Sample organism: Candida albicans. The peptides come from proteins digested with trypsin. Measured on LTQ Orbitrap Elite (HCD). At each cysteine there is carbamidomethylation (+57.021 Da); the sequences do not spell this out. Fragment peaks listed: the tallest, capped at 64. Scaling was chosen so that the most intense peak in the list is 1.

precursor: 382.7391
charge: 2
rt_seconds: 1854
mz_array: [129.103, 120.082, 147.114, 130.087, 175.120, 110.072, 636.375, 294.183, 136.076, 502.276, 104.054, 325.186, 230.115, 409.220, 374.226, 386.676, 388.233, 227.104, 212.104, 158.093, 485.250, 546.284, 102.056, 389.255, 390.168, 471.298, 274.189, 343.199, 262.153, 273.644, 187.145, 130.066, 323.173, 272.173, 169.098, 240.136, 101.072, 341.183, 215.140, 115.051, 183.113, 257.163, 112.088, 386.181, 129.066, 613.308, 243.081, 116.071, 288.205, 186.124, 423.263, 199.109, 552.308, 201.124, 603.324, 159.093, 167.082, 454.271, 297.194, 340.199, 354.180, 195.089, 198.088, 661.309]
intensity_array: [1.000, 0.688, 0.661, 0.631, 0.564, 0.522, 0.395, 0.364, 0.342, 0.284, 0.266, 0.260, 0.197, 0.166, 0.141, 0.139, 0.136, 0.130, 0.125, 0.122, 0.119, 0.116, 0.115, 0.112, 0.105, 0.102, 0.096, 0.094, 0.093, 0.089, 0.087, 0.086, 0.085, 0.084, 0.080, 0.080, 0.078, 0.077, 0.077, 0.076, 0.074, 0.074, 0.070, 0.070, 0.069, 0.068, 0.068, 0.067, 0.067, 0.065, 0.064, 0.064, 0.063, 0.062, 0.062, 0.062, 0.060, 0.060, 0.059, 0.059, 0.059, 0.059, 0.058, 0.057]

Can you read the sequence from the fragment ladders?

The precursor ion (m/z 382.7391, charge 2+) has a neutral mass of 763.464 Da.

y ladder as read from the C-terminus, with water plus a proton (19.018) as the base:
y1 147.114: +128.096 = K
y2 294.183: +147.069 = F
y? 636.375: +342.192 = a gap that fits R + W (order open)
Subtracting the last y ion from MH+: 128.10 = K

b series, read from the N-terminus, beginning at a proton (1.007):
b2 186.124: +185.117 = a gap that fits G + K (order open)
b3 257.163: +71.039 = A
b5 471.298: +214.135 = a gap that fits L/I + T (order open)
End of the b ladder to MH+ - H2O: 275.16 = a gap that fits F + K (order open)

Given the precursor mass, the b ion at 186.124 and the y ion at 636.375 break bonds that are 57.02 apart: G

What the steps support is KGA<214.135>FK; they leave the rest open.

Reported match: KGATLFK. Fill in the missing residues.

Gap 214.135 -> TL (214.132)
Its calculated mass is 763.459 Da, and the precursor gives 763.464.

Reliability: 0.99
Peak annotations: immonium F (120.082) | y1-H2O (129.103) | y1-NH3 (130.087) | y1 (147.114) | b2-NH3 (169.098) | b2 (186.124) | internal GAT-H2O (212.104) | internal GAT (230.115) | b3-NH3 (240.136) | b3 (257.163) | y2 (294.183) | b4-H2O (340.199) | b4-NH3 (341.183) | internal GATL (343.199) | prec-NH3^2 (374.226) | y3-H2O (389.255) | b5-NH3 (454.271) | b5 (471.298) | y6 (636.375)